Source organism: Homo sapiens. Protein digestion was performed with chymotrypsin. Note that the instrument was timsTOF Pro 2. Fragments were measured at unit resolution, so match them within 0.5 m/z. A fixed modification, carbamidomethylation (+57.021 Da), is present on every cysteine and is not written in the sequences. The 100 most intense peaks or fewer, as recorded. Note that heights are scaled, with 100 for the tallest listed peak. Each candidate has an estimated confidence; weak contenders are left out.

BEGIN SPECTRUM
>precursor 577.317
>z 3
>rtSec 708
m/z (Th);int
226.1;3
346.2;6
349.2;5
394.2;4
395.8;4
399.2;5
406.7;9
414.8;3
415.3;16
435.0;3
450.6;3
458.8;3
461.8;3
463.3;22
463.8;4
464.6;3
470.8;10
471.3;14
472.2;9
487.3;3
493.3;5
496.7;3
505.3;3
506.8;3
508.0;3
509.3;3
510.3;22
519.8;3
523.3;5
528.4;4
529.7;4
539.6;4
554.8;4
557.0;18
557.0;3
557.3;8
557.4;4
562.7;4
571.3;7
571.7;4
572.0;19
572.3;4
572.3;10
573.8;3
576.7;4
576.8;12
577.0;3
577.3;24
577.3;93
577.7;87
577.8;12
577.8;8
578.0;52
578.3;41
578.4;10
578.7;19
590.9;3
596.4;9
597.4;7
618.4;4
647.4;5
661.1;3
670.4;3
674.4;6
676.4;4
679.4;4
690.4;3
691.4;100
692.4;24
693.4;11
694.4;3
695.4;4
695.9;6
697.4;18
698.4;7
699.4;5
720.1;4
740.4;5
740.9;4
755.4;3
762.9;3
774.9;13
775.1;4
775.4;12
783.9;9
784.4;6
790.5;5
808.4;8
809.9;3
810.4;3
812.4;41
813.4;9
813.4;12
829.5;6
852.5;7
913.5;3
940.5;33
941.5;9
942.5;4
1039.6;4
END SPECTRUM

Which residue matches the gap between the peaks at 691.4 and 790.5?
Gap of 99.1 observed, consistent with residue mass 99.1 for valine (V).

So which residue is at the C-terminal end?
Tyrosine (Y)

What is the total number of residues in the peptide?
15 residues.

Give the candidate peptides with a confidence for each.
1) LARPGTTDQVPRQKY 0.99

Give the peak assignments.
m/z 691.4: y(5)
m/z 790.5: y(6)
m/z 596.4: b(6)
m/z 697.4: b(7)
m/z 812.4: b(8)
m/z 406.7: b(8)++
m/z 940.5: b(9)
m/z 470.8: b(9)++
m/z 1039.6: b(10)
m/z 774.9: b(14)++
m/z 692.4: y(5) 13C
m/z 698.4: b(7) 13C
m/z 813.4: b(8) 13C
m/z 941.5: b(9) 13C

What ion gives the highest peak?
Ion: y(5). m/z: 691.4. Corresponds to the last 5 residues (PRQKY), charge 1+.